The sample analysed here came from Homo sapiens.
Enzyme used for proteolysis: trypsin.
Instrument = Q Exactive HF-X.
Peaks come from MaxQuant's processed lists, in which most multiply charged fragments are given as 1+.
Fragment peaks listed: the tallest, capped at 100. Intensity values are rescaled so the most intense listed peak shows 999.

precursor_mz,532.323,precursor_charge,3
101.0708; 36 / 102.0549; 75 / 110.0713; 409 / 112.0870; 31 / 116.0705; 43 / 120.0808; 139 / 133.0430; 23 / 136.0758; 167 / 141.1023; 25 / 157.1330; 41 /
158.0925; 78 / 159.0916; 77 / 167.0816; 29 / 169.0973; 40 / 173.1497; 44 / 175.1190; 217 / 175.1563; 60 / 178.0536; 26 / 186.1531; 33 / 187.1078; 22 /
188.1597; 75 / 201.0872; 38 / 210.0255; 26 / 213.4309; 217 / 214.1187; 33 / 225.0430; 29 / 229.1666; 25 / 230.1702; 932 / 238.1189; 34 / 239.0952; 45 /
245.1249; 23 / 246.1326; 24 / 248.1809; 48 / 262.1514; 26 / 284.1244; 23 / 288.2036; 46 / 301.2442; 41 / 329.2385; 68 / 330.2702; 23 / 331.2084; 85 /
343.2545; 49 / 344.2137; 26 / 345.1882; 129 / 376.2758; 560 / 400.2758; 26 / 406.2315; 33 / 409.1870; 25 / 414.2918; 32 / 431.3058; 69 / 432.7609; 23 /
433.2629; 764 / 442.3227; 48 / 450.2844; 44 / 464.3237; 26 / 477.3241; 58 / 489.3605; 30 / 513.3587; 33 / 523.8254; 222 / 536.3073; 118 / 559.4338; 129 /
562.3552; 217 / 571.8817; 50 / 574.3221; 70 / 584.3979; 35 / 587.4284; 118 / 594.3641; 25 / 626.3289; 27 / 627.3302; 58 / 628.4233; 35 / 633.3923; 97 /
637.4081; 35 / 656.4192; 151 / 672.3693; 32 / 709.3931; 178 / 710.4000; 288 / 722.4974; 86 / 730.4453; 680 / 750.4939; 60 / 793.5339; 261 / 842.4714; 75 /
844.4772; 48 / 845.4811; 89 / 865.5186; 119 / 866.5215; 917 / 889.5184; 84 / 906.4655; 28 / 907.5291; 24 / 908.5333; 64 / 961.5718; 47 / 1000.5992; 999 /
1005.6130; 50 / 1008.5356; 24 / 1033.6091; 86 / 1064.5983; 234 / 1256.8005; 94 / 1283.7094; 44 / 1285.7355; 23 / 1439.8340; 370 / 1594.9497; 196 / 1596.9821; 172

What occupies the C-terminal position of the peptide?
Lysine, written K.

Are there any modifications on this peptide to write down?
Yes, it carries a TMT 6/10/11-plex tag on the N-terminus, a TMT 6/10/11-plex tag on K1 and a TMT 6/10/11-plex tag on K7.

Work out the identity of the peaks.
376.2758 [y1 +K[+229.1629]]; 562.3552 [y2 +W]; 633.3923 [y3 +A]; 730.4453 [y4 +P]; 1008.5356 [y6 +YD]; 587.4284 [b1 +[+229.1629]-K[+229.1629]]; 750.4939 [b2 +Y]; 865.5186 [b3 +D]; 433.2629 [b3^2]; 1033.6091 [b5 +PA]; 559.4338 [a1]; 722.4974 [a2]; 1005.6130 [a5]; 1594.9497 [precursor]; 284.1244 [int DPA]; 136.0758 [immonium Y]; 159.0916 [immonium W]; 230.1702 [intact tag]

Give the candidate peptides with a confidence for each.
[+229.1629]-K[+229.1629]YDPAWK[+229.1629] (near certain)

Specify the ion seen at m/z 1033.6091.
m/z 1033.6091 is b5: the first 5 residues (KYDPA), charge 1+.

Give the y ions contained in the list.
y1, y2, y3, y4 and y6.

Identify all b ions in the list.
b1, b2, b3 and b5.